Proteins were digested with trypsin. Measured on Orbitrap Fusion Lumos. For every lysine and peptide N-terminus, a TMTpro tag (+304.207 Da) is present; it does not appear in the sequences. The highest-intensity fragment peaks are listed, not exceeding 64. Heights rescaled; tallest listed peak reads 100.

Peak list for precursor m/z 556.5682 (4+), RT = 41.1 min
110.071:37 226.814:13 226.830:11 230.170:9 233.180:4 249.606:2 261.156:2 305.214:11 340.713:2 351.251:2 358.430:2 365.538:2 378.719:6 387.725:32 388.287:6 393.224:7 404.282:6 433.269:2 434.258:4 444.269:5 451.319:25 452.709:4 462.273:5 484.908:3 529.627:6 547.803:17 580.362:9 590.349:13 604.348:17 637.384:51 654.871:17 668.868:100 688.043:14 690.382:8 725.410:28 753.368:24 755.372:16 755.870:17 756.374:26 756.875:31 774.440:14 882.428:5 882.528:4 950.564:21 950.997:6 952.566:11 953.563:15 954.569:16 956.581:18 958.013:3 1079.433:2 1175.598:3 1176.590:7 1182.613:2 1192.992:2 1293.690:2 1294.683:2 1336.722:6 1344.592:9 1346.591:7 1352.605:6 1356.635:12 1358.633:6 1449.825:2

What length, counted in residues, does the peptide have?
Its length is 14 residues.

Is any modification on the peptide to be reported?
No, there is none to report.

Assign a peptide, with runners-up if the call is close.
VHRPEGNLEIHGEK, probability 0.99

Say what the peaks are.
  110.071 imm. H
  305.214 whole tag
  340.713 b3-NH3++
  365.538 b7+++
  378.719 y4-H2O++
  387.725 y4++
  404.282 b1
  444.269 y5++
  451.319 y1
  462.273 b5++
  529.627 b11+++
  547.803 b7++
  580.362 y2
  604.348 b8++
  637.384 y3
  668.868 b9++
  725.410 b10++
  774.440 y4
  1336.722 b9
  1449.825 b10

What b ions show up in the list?
b1, b5, b7, b8, b9, b10 and b11.

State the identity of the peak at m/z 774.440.
mz=774.440; ion=y4; description=the last 4 residues (HGEK), charge 1+